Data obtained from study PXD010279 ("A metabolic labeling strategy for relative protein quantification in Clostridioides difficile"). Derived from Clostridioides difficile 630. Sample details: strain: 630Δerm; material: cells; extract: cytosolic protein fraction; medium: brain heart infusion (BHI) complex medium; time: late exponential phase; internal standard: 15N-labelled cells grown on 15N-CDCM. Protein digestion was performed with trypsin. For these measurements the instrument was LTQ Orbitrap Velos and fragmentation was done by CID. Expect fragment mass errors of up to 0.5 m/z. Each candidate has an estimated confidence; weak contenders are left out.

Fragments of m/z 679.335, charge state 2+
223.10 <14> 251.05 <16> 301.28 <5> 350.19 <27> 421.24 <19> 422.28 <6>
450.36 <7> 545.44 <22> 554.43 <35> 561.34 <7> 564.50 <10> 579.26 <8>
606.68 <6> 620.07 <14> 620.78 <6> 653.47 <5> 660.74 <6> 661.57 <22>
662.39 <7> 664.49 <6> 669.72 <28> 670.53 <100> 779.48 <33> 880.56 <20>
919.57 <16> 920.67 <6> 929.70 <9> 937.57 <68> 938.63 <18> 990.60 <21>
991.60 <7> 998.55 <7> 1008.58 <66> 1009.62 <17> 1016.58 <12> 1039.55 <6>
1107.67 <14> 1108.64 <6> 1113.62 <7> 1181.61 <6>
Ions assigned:
ion	m/z
a2	223.10
b2	251.05
y3	301.28
b3	350.19
b4	421.24
b4 M+1	422.28
a5	450.36
y11-H2O^2+	545.44
y11^2+	554.43
b6-H2O	561.34
b6	579.26
y6	664.49
precursor-H2O^2+	670.53
y7	779.48
y8	880.56
y9-H2O	919.57
y9-H2O M+1	920.67
y9	937.57
y9 M+1	938.63
y10-H2O	990.60
y10	1008.58
y10 M+1	1009.62
b10-H2O	1039.55
y11	1107.67
y11 M+1	1108.64
Putative peptide: SYVAGTN[Deamidated]SIYGPK
Assignment confidence: 0.98
Formula: C61H92N14O21; Calculated mass: 1356.6561 Da; Cleavages seen: 7 of 12; Protein match: Transglutaminase-like domain-containing protein (CD630_11560, Q18B20); Residues: 41-53; Taxon: Clostridioides difficile; Observed mass: 1356.655 Da